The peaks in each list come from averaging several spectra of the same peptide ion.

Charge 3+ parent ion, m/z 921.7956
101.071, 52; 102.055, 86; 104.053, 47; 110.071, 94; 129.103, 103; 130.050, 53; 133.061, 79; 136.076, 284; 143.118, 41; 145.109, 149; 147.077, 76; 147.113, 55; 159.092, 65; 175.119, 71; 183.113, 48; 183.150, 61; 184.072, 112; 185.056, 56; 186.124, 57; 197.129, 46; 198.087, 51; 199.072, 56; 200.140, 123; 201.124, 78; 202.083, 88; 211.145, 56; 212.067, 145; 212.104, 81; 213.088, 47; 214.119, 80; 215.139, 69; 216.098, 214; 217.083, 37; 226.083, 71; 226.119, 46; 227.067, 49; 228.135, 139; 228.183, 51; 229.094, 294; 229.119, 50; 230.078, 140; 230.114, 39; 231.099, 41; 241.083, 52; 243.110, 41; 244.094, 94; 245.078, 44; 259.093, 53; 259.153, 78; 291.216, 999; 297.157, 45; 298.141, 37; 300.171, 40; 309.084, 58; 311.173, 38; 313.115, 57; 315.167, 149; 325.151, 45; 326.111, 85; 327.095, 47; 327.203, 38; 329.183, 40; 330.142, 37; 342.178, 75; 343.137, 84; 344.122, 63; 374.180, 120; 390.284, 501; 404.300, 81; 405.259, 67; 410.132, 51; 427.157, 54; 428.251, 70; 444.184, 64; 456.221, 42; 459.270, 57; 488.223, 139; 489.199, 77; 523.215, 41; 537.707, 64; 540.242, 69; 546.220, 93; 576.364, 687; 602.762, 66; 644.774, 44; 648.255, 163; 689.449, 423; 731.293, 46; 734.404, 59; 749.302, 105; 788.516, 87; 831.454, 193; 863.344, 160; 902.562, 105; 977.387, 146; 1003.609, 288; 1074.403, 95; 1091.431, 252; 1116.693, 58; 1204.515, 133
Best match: [iTRAQ4plex]-NDNC[Carbamidomethyl]TNNNITNNNITNVIWVK[iTRAQ4plex]
Probability: 0.99
Modified residues: an iTRAQ 4-plex tag on the N-terminus, carbamidomethylation on C4 and an iTRAQ 4-plex tag on K21
Molecular formula: C110[13C]6H187N35[15N]2O39S
Monoisotopic mass: 2762.3650 Da
Intensity explained: 64%
Order taken from the database: T10-N13
Assignments: 145.109 intact tag, 159.092 immonium W, 186.124 int(NV-CO), 197.129 int(IT-H2O), 198.087 int(TN-H2O), 200.140 int(NI-CO), 202.083 int(DN-CO), 214.119 int(NV), 215.139 int(IT), 216.098 int(TN), 228.135 int(NI), 229.094 int(NN), 230.078 int(DN), 259.153 b1, 291.216 y1, 297.157 int(TNV-H2O), 300.171 int(IW), 311.173 int(NIT-H2O), 315.167 int(TNV), 327.203 int(NVI), 329.183 int(NIT), 330.142 int(TNN), 342.178 int(NNI), 343.137 int(NNN), 374.180 b2, 390.284 y2, 428.251 int(ITNV), 444.184 int(TNNN), 456.221 int(NNNI), 488.223 b3, 576.364 y3, 648.255 b4, 689.449 y4, 731.293 b5-H2O, 749.302 b5, 788.516 y5, 863.344 b6, 902.562 y6, 977.387 b7, 1003.609 y7, 1074.403 b8-NH3, 1091.431 b8, 1116.693 y8, 1204.515 b9

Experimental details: The origin of the sample is Plasmodium falciparum. Precursor fragmentation: HCD.